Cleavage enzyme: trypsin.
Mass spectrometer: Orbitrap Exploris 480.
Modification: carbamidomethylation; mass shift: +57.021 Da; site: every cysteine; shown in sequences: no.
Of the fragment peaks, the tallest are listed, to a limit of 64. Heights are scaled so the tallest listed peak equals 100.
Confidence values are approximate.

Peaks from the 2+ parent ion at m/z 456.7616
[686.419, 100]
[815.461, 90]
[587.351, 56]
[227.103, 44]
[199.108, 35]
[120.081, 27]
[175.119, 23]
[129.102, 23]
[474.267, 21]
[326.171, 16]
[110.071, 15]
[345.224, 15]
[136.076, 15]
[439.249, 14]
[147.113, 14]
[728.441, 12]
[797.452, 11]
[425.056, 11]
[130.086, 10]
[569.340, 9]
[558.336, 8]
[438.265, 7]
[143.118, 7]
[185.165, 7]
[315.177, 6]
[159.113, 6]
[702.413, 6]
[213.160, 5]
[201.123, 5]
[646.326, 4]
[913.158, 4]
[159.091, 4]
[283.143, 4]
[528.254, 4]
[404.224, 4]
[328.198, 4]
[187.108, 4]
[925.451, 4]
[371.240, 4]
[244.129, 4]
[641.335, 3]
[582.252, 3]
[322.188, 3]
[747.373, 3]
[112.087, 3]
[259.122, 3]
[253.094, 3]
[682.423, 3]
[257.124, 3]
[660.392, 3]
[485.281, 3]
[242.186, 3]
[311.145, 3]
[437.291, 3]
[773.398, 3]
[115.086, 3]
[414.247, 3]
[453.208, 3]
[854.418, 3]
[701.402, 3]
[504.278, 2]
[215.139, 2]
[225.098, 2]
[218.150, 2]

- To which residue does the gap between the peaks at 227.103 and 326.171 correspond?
  Observed difference: 99.068. Matching residue: valine (V). Residue mass: 99.068.

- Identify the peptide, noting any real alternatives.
  PEVIEGLR
Confidence: firm, 99%

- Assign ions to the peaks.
  m/z 112.087: R-17 immonium
m/z 175.119: y1
m/z 185.165: internal VI-28
m/z 199.108: a2
m/z 213.160: internal VI
m/z 227.103: b2
m/z 326.171: b3
m/z 328.198: y3-17
m/z 345.224: y3
m/z 474.267: y4
m/z 569.340: y5-18
m/z 587.351: y5
m/z 686.419: y6
m/z 797.452: y7-18
m/z 815.461: y7

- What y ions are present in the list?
  y1, y3, y4, y5, y6 and y7.

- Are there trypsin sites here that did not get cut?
  Zero.

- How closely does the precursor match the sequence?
  From the calculated m/z, 456.7611, an error of +1.1 ppm follows.